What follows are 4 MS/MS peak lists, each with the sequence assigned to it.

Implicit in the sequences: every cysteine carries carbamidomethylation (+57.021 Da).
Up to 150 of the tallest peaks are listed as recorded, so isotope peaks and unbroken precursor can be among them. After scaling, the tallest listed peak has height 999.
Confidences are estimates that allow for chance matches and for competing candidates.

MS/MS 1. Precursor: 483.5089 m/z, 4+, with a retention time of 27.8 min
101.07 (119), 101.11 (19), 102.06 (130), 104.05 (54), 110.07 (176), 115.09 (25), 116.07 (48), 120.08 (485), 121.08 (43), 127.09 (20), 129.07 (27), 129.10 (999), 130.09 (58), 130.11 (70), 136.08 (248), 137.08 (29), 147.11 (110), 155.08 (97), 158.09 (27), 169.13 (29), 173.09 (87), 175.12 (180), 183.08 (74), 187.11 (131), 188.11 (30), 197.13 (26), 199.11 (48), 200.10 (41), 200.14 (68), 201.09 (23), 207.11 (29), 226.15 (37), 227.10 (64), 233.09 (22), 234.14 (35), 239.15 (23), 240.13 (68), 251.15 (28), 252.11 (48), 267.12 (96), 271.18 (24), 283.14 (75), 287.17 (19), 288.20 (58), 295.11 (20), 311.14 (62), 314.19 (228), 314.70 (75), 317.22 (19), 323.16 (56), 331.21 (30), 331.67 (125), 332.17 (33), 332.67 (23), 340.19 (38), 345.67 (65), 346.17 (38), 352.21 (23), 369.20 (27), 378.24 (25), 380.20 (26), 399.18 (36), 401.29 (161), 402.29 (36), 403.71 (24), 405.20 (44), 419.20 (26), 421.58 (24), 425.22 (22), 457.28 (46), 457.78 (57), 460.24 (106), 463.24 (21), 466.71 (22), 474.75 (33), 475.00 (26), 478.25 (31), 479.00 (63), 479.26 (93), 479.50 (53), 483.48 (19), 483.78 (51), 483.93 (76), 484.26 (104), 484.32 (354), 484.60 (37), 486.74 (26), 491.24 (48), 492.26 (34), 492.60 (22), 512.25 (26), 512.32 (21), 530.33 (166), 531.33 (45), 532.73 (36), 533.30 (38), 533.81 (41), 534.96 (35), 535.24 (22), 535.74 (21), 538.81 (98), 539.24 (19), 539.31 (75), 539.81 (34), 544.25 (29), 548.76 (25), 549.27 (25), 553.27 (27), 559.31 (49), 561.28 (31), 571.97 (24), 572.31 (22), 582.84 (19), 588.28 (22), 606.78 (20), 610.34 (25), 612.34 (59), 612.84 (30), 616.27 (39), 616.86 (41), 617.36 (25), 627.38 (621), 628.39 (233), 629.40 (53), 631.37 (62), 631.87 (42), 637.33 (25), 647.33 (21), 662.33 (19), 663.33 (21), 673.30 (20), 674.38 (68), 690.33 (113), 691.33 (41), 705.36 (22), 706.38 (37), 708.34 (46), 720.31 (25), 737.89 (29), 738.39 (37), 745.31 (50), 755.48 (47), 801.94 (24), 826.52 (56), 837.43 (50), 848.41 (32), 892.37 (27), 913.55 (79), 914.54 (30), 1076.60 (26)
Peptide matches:
* EAQKGGHFYSAKPEILR (prob. 99%)
Calculated monoisotopic mass: 1930.0061 Da
Share of listed intensity explained: 51%
Observed mass: 1930.006 Da
Fragment matches: 627.38 y5, 120.08 imm. F, 136.08 imm. Y, 628.39 y5 isotope, 314.19 y5^2, 175.12 y1, 110.07 imm. H, 530.33 y4, 401.29 y3, 102.06 a1, 101.07 imm. Q, 690.33 b7-H2O, 538.81 y9^2, 479.26 parent-H2O^4 isotope, 173.09 a2, 913.55 y8, 539.31 y9^2 isotope, 314.70 y5^2 isotope, 183.08 b2-H2O, 200.14 AK internal, 345.67 b7-H2O^2, 227.10 PE internal, 479.00 parent-H2O^4, 311.14 b3-H2O, 612.34 y10^2, 288.20 y2, 826.52 y7, 199.11 PE-CO internal, 252.11 GGH internal, 755.48 y6, 457.28 y8^2, 708.34 b7, 531.33 y4 isotope, 121.08 imm. F isotope, 200.10 AQ internal, 691.33 b7-H2O isotope, 340.19 PEI internal, 346.17 b7-H2O^2 isotope, 738.39 y13^2 isotope, 226.15 KP internal, 402.29 y3 isotope, 399.18 GGHF internal, 534.96 y14^3, 539.81 y9^2 2nd isotope, 492.26 y13^3, 612.84 y10^2 isotope, 544.25 b10-H2O^2, 737.89 y13^2, 137.08 imm. Y isotope, 158.09 y1-NH3, 1076.60 y9, 380.20 KGGH internal, 419.20 b8-H2O^2, 378.24 y6^2, 801.94 y14^2, 271.18 y2-NH3, 201.09 b2, 492.60 y13^3 isotope, 512.32 y4-H2O, 101.11 imm. K, 287.17 SAK internal

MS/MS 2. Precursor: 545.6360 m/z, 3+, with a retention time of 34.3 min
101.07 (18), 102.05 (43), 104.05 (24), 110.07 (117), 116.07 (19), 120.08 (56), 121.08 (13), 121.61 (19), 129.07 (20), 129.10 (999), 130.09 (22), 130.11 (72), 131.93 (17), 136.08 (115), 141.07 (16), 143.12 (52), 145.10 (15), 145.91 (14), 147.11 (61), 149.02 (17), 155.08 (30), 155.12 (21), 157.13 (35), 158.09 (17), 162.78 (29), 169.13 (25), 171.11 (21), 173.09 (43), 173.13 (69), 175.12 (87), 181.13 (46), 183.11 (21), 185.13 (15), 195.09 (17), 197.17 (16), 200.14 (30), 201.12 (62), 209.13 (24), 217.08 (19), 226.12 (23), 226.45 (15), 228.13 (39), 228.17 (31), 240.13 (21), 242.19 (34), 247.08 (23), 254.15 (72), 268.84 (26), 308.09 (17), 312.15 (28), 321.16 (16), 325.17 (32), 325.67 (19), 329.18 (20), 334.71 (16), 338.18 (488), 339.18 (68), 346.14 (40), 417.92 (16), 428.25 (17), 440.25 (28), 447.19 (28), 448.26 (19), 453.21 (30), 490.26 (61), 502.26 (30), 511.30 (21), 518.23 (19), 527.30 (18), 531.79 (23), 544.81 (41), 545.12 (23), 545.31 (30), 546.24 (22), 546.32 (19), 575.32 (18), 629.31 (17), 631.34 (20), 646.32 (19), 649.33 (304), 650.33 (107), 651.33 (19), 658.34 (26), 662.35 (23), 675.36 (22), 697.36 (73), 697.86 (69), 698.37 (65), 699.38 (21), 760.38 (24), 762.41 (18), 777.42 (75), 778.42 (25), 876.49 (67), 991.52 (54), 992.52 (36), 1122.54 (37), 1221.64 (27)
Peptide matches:
* IKATVMDVKPVDYR (prob. 99%)
Calculated monoisotopic mass: 1633.8862 Da
Share of listed intensity explained: 38%
Observed mass: 1633.886 Da
Fragment matches: 338.18 y2, 649.33 y5, 136.08 imm. Y, 650.33 y5 isotope, 175.12 y1, 777.42 y6, 697.36 y12^2, 697.86 y12^2 isotope, 339.18 y2 isotope, 876.49 y7, 991.52 y8, 346.14 VMD internal, 992.52 y8 isotope, 242.19 b2, 325.17 y5^2, 453.21 y3, 440.25 DVKP internal, 447.19 TVMD internal, 312.15 PVD internal, 1221.64 y10, 104.05 imm. M, 651.33 y5 2nd isotope, 325.67 y5^2 isotope, 158.09 y1-NH3, 321.16 y2-NH3

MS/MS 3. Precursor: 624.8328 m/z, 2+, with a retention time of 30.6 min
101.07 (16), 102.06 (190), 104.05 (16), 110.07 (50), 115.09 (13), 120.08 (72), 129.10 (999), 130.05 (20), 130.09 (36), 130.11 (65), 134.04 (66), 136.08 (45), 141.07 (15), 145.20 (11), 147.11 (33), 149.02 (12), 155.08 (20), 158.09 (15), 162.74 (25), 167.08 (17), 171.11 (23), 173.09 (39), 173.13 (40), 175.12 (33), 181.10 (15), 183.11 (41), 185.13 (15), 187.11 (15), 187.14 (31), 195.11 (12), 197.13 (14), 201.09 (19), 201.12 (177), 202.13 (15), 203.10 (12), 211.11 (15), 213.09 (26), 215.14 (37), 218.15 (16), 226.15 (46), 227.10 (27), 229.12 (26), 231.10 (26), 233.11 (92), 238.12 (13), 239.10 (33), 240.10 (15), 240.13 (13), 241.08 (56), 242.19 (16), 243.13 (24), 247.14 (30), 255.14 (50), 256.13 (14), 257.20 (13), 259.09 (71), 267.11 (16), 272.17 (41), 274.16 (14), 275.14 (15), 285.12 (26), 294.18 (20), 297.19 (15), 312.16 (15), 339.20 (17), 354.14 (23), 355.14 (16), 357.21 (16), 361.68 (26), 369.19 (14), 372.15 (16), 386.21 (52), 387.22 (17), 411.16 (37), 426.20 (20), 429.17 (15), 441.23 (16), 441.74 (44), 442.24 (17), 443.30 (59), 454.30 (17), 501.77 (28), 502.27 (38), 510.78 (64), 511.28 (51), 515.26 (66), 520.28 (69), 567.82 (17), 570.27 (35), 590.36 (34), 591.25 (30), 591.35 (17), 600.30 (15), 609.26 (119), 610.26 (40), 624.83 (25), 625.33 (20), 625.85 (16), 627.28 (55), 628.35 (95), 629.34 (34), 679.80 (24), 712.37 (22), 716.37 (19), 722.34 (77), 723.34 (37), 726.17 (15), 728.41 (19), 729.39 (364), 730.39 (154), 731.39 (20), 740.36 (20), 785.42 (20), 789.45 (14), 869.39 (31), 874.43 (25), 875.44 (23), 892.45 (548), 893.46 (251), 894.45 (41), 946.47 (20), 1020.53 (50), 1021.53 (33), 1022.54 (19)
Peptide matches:
* DLKYTIENPR (prob. 99%)
Calculated monoisotopic mass: 1247.6510 Da
Share of listed intensity explained: 41%
Observed mass: 1247.651 Da
Fragment matches: 892.45 y7, 729.39 y6, 893.46 y7 isotope, 102.06 imm. E, 201.12 a2, 730.39 y6 isotope, 628.35 y5, 520.28 b4, 515.26 y4, 510.78 y8^2, 386.21 y3, 511.28 y8^2 isotope, 255.14 y2-NH3, 136.08 imm. Y, 272.17 y2, 502.27 b4-H2O, 175.12 y1, 501.77 y8-H2O^2, 229.12 b2, 874.43 y7-H2O, 624.83 parent^2, 875.44 y7-H2O isotope, 731.39 y6 2nd isotope, 625.33 parent^2 isotope, 387.22 y3 isotope, 339.20 b3-H2O, 357.21 b3, 202.13 a2 isotope, 211.11 b2-H2O, 158.09 y1-NH3, 369.19 y3-NH3

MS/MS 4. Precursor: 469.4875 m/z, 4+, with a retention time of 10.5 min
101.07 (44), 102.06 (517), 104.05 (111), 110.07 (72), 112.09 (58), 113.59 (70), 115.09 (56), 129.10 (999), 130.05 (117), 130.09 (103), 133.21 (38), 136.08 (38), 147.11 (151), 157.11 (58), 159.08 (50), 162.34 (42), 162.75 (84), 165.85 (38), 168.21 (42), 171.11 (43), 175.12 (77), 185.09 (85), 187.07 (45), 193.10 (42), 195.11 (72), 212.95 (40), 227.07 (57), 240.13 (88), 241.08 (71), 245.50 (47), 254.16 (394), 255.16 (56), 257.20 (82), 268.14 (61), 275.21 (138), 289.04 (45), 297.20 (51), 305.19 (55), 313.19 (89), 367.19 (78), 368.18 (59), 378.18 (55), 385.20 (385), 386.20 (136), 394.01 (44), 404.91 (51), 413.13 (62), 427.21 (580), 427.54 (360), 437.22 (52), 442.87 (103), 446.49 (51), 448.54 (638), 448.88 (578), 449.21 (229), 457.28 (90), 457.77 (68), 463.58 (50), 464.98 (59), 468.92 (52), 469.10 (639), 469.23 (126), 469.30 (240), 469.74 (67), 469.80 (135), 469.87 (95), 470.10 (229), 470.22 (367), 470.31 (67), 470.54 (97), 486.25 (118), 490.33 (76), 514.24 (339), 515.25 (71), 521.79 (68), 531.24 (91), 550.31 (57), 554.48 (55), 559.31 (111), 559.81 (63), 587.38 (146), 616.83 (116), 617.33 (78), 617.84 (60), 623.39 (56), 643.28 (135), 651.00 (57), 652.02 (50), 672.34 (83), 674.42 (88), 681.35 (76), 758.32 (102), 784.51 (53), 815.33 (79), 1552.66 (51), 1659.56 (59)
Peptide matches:
* RPMEEDGEEKSPSKKK (prob. 99%)
Calculated monoisotopic mass: 1873.9204 Da
Share of listed intensity explained: 44%
Observed mass: 1873.921 Da
Fragment matches: 129.10 y1-H2O, 102.06 imm. E, 254.16 b2, 385.20 b3, 514.24 b4, 147.11 y1, 587.38 y5, 275.21 y2, 386.20 b3 isotope, 643.28 b5, 486.25 a4, 616.83 y11^2, 104.05 imm. M, 559.31 y10^2, 130.09 y1-NH3, 758.32 b6, 457.28 y8-H2O^2, 313.19 KSP internal, 674.42 y6, 672.34 y12-H2O^2, 257.20 y2-H2O, 815.33 b7, 617.33 y11^2 isotope, 367.19 b3-H2O, 681.35 y12^2, 490.33 y4, 515.25 b4 isotope, 457.77 y8-H2O^2 isotope, 521.79 y9-H2O^2, 559.81 y10^2 isotope, 617.84 y11^2 2nd isotope, 464.98 parent-H2O^4, 112.09 imm. R-NH3, 550.31 y10-H2O^2, 255.16 b2 isotope, 784.51 y7-H2O, 193.10 b3^2

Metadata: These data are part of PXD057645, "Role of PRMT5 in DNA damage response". The sample was prepared from Homo sapiens. Recorded for this sample: treatment: untreated. Protease used: trypsin. For these measurements the instrument was Orbitrap Exploris 240 and fragmentation was done by HCD.